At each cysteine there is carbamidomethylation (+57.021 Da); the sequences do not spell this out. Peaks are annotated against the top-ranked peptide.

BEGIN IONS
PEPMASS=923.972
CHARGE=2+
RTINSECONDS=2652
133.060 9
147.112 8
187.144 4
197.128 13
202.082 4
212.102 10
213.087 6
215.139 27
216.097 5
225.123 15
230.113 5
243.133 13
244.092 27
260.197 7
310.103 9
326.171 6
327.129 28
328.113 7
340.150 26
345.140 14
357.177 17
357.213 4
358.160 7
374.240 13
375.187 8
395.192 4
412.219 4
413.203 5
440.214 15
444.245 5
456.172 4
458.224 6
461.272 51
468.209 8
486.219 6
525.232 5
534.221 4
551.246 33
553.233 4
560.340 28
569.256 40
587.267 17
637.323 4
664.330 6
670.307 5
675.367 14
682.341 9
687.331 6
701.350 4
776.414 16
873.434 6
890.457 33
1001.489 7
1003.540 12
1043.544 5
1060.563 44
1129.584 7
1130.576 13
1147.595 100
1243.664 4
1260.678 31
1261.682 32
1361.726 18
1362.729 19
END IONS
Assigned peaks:
- y1 +K, 147.112
- y2 +L, 260.197
- y3 +N, 374.240
- y4 +S, 461.272
- y5 +V, 560.340
- y6 +D, 675.367
- y7 +T, 776.414
- y8 +N, 890.457
- y9 +L, 1003.540
- y10 +G, 1060.563
- y11 +S, 1147.595
- y12 +I, 1260.678
- y13 +T, 1361.726
- b2 +EL, 243.133
- b3 +D, 358.160
- b4 +Q, 486.219
- b5 +T, 587.267
- y3-17, 357.213
- y4-17, 444.245
- y8-17, 873.434
- y10-17, 1043.544
- y11-18, 1129.584
- y11-17, 1130.576
- b2-18, 225.123
- b3-18, 340.150
- b4-18, 468.209
- b5-18, 569.256
- b6-18, 682.341
- a2, 215.139
- a4, 458.224
- int(SN), 202.082
- int(QT-18), 212.102
- int(NT), 216.097
- int(QT), 230.113
- int(DQ), 244.092
- int(DQT-18), 327.129
- int(DQT), 345.140
- int(LDQ), 357.177
- y12 13C, 1261.682
- y13 13C, 1362.729
Suggested sequence: ELDQTISGLNTDVSNLK (confidence 99%)
Mods: none | Formula: C77H131N21O31 | Theoretical neutral mass: 1845.9320 Da | Cleavages seen: 15 of 16 | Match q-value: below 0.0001 | Measured neutral mass: 1845.929 Da

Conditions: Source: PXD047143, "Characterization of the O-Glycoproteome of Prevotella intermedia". Species sampled: Prevotella intermedia ATCC 25611 = DSM 20706. Sample conditions: strain: ATCC 25611. The protease here was trypsin. For these measurements the instrument was Orbitrap Fusion Lumos.